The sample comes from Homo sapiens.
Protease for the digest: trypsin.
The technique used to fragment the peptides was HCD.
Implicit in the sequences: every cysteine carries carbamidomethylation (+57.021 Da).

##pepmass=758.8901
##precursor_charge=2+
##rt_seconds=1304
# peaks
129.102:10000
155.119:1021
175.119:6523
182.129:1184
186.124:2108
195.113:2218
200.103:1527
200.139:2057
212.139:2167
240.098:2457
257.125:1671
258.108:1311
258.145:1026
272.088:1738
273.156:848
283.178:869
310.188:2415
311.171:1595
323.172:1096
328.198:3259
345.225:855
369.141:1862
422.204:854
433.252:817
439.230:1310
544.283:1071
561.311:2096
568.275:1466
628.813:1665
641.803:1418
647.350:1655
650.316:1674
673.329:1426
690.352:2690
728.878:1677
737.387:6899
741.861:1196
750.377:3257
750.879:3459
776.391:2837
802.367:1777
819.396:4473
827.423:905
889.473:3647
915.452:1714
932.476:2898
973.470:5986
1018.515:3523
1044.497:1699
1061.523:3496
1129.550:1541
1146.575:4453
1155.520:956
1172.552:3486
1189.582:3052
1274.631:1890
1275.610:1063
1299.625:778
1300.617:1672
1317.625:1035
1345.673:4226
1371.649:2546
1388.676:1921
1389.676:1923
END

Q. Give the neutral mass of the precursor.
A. Result 1515.766 Da; calc: (m/z − 1.00728) × 2.

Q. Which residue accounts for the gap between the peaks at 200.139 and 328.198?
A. The two peaks differ by 128.059; this matches glutamine (Q), residue mass 128.059.

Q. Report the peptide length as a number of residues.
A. A total of 12 residues.

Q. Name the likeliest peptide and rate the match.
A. KAQQELEEQ[Deamidated]TRR
P(correct): 99%
Could also be: -

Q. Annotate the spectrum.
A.
175.119: y1
819.396: y6
1061.523: y8
1172.552: y9-NH3
750.879: parent-NH3²⁺ isotope
328.198: b3
750.377: parent-NH3²⁺
1189.582: y9
932.476: y7
690.352: y5
1371.649: y11-NH3
240.098: int(QE-H2O)
310.188: b3-H2O
561.311: y4
200.139: b2
1389.676: y11 isotope
1388.676: y11
802.367: y6-NH3
915.452: y7-NH3
1044.497: y8-NH3
650.316: y10-H2O²⁺
1300.617: y10-NH3
257.125: int(QQ)
311.171: b3-NH3
200.103: int(AQ)
568.275: b5-NH3
673.329: y5-NH3
258.108: int(QE)
439.230: b4-NH3
182.129: b2-H2O
544.283: y4-NH3
827.423: b7
1299.625: y10-H2O

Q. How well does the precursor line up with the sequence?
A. The m/z calculates to 758.8893, so the error is +1.0 ppm.

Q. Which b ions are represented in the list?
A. b2, b3 and b7.

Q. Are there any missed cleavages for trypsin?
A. missed=2; after K1 and R11.

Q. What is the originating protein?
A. Moesin (MSN, P26038), residues 360 to 371.